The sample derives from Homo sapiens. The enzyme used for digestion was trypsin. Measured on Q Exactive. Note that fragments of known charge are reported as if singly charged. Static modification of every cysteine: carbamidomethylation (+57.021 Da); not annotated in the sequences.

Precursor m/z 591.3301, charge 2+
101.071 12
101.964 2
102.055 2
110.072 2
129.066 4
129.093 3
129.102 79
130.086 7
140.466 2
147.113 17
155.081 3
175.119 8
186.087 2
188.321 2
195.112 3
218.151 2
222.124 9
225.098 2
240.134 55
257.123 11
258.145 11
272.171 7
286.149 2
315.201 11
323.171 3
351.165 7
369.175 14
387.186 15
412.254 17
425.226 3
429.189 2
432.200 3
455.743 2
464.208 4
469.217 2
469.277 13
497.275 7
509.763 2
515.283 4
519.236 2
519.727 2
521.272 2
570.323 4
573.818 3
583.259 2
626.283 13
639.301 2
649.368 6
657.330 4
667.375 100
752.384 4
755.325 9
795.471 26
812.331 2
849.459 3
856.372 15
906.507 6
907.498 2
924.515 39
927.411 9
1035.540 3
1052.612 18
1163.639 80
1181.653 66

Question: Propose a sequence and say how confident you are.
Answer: EKEKPTGPPAK
Match probability: 0.99
Alternative assignments: none in contention

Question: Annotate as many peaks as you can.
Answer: [(147.113, "y(1)"), (218.151, "y(2)"), (315.201, "y(3)"), (412.254, "y(4)"), (469.277, "y(5)"), (570.323, "y(6)"), (667.375, "y(7)"), (795.471, "y(8)"), (924.515, "y(9)"), (1052.612, "y(10)"), (258.145, "b(2)"), (387.186, "b(3)"), (515.283, "b(4)"), (1035.540, "b(10)"), (129.102, "y(1)-H2O"), (130.086, "y(1)-NH3"), (649.368, "y(7)-H2O"), (906.507, "y(9)-H2O"), (240.134, "b(2)-H2O"), (369.175, "b(3)-H2O"), (497.275, "b(4)-H2O"), (425.226, "b(8)-H2O^2"), (509.763, "b(10)-NH3^2"), (102.055, "a(1)"), (1181.653, "precursor"), (155.081, "internal GP"), (195.112, "internal PP"), (323.171, "internal GPPA"), (521.272, "internal PTGPPA")]

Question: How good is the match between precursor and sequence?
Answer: That is an error of +0.4 ppm, since the calculated m/z is 591.3299.